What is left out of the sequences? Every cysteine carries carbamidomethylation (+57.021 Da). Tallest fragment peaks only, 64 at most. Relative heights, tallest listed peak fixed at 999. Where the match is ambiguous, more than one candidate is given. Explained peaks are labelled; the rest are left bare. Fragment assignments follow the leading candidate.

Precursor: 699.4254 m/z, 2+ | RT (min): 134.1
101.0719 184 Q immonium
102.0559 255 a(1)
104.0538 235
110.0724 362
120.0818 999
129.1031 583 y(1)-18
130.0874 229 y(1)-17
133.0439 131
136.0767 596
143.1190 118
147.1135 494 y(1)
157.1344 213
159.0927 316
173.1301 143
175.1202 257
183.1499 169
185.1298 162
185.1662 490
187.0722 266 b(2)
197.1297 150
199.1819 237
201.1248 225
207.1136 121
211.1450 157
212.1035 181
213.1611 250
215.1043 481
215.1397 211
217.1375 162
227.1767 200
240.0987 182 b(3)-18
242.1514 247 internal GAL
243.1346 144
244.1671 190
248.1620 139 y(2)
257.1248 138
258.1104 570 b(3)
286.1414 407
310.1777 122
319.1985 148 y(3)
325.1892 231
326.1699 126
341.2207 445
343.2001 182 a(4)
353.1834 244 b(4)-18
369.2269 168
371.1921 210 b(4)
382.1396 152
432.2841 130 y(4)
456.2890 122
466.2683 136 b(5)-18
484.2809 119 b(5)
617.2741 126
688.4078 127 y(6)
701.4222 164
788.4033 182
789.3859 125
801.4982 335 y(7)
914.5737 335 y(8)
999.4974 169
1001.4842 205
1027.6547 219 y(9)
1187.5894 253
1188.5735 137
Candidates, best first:
1. EGALLIIQQLATK - 0.99
Modified residues: none
Chemical formula: C63H112N16O19
Error: +5.2 ppm
Matched intensity: 34%
Bond coverage: 10 of 12
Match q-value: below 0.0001
Organism: Candida albicans

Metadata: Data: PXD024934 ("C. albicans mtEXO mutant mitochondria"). Organism of origin: Candida albicans. Sample details: material: isolated mitochondria; extract: FASP trypsin digest. Digestion protease: trypsin. The peptide ions were fragmented by HCD; the mass spectrometer was LTQ Orbitrap Elite.